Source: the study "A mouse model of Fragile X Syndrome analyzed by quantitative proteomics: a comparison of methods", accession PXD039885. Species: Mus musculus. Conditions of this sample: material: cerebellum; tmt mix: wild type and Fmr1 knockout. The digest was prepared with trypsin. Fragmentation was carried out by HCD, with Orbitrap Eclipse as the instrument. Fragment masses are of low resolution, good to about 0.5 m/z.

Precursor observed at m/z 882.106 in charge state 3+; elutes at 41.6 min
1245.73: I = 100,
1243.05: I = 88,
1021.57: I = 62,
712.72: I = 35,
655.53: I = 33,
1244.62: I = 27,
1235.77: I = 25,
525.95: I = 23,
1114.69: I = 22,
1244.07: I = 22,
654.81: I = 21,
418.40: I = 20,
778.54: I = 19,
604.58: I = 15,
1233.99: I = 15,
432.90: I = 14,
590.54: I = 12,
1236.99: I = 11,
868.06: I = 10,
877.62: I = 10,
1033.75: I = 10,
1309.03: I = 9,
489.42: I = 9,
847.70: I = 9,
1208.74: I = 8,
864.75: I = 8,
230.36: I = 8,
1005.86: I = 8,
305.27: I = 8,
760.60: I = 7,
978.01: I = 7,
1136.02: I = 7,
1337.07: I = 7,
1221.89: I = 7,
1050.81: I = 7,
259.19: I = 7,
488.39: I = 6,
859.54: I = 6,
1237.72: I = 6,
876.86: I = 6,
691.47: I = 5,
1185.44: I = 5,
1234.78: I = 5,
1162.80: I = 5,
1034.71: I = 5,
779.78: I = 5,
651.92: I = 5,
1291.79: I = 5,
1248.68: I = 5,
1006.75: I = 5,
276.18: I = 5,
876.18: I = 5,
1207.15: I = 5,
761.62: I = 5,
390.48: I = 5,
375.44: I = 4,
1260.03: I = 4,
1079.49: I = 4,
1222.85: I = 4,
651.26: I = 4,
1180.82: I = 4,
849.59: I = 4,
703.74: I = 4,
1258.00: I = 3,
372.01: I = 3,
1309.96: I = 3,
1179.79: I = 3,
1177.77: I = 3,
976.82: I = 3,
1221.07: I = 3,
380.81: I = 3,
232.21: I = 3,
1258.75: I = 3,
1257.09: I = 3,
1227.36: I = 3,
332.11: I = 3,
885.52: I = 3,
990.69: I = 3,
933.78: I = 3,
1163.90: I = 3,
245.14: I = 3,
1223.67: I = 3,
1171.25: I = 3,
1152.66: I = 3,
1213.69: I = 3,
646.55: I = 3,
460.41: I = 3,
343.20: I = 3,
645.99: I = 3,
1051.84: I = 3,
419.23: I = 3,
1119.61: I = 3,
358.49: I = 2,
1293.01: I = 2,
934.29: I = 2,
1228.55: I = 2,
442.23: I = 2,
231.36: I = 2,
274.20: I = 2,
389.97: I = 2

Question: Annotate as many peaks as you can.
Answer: 276.18 (y2 +TR), 375.44 (y3 +V), 488.39 (y4 +L), 864.75 (y7 +GRY), 432.90 (y7²⁺), 1050.81 (y9 +GE), 525.95 (y9²⁺), 1179.79 (y10 +E), 590.54 (y10²⁺), 654.81 (y11²⁺ +E), 712.72 (y12²⁺ +D), 418.40 (b1 +(+304.21)-I), 489.42 (b2 +A), 604.58 (b3 +D), 691.47 (b4 +S), 778.54 (b5 +S), 877.62 (b6 +V), 1235.77 (b20²⁺), 419.23 (b1 M+1), 1051.84 (y9 M+1)

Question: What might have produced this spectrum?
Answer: (+304.21)-IADSSVQTDDEEGEGRYLVTR
Match probability: 99%
Runners-up: none close

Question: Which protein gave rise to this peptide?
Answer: Protein bassoon (Bsn, O88737), residues 2588 to 2608.

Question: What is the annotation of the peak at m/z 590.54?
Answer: The ion y10²⁺ accounts for m/z 590.54: the last 10 residues (EGEGRYLVTR), charge 2+.